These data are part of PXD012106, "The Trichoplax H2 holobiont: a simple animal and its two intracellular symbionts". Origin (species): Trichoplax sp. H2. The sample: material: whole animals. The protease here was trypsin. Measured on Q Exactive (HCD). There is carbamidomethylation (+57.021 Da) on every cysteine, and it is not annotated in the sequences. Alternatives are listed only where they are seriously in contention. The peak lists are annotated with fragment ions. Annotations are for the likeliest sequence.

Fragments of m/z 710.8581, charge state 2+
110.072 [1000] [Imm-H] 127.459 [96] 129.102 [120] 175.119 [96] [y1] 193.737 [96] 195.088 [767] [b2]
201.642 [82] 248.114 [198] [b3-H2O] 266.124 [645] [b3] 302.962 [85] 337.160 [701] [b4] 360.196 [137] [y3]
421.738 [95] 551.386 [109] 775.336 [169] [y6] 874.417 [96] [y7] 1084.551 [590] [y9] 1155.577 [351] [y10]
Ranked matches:
1. HGAAPLVWNDNAR, 0.99
PTMs: none | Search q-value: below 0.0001